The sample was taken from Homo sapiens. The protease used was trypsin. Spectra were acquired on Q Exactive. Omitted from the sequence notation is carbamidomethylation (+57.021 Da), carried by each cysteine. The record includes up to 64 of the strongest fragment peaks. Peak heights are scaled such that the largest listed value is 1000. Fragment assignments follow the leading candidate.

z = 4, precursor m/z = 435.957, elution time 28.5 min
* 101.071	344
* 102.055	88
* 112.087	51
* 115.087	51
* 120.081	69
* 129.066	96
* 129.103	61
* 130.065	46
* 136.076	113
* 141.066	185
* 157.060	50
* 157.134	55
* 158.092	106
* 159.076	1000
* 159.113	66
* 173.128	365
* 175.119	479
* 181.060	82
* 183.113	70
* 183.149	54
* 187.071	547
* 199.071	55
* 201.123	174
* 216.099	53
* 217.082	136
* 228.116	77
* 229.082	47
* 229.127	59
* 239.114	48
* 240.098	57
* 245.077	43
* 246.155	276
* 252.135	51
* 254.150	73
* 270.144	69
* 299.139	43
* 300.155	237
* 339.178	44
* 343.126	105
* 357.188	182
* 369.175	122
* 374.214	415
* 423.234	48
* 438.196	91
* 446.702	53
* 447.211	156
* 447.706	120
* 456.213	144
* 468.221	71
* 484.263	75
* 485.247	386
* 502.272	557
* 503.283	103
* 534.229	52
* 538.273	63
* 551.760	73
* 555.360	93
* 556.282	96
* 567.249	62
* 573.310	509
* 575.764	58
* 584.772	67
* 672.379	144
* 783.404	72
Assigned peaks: 159.076 is a2, 502.272 is y4, 187.071 is b2, 573.310 is y5, 175.119 is y1, 374.214 is y3, 485.247 is y4-NH3, 173.128 is LS-CO internal, 101.071 is Q immonium, 246.155 is y2, 300.155 is b3, 357.188 is y3-NH3, 201.123 is LS internal, 672.379 is y6, 456.213 is b5-H2O, 369.175 is b4-H2O, 158.092 is y1-NH3, 556.282 is y5-NH3, 484.263 is y4-H2O, 783.404 is y7-NH3, 183.113 is LS-H2O internal, 584.772 is y10++, 229.127 is y2-NH3, 575.764 is y10-H2O++, 216.099 is SQ internal, 112.087 is R-NH3 immonium
Peptide call: DALSSVQESQVAQQAR and an aluminium ion in place of three protons (+23.958 Da), position not fixed by the fragments
Probability: 90%
Protein's organism: Homo sapiens